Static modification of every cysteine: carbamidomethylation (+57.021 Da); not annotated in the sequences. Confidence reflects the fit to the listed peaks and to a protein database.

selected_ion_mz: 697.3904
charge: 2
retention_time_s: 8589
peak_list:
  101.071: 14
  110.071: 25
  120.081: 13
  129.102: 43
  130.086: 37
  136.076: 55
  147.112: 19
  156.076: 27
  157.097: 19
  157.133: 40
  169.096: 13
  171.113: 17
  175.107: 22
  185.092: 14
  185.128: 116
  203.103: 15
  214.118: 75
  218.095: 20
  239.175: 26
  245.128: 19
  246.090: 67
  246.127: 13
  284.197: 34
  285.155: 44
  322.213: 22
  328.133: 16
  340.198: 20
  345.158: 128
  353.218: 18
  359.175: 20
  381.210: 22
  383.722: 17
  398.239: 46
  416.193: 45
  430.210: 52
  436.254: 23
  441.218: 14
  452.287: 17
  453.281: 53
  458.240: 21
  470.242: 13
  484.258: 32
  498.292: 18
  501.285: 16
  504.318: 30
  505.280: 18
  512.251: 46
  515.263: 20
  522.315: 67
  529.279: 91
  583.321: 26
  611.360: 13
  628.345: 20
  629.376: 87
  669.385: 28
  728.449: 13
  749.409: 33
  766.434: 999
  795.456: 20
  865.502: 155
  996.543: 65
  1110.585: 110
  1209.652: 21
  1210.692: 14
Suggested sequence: LAVNMVPFPRLH (confidence 99%)
PTMs: none
Chemical formula: C65H104N18O14S
Error: -2.7 ppm
Matched intensity: 74%
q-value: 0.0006
Observed mass: 1392.766 Da
Specificity: one end was not made by the enzyme
Residues the ladder does not order: L1-A2, P9-L11
Peak annotations: 110.071: imm(H), 120.081: imm(F), 156.076: y1, 157.133: a2, 171.113: AV internal, 185.128: b2, 214.118: VN internal, 218.095: NM-28 internal, 245.128: PF internal, 246.090: NM internal, 284.197: b3, 285.155: AVN internal, 345.158: VNM internal, 381.210: b4-17, 383.722: y6^2, 398.239: b4, 416.193: AVNM internal, 501.285: a5, 512.251: b5-17, 522.315: y4, 529.279: b5, 611.360: PFPRL internal, 628.345: b6, 669.385: y5, 749.409: y6-17, 766.434: y6, 865.502: y7, 996.543: y8, 1110.585: y9, 1209.652: y10

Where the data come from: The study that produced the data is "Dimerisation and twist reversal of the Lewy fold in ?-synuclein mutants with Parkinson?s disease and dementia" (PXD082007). The sample was sourced from Homo sapiens. Conditions of this sample: material: brain; extract: sarkosyl-insoluble fraction; method: label-free LC-MS/MS, Q Exactive Plus. Protease: trypsin. Ions fragmented via HCD.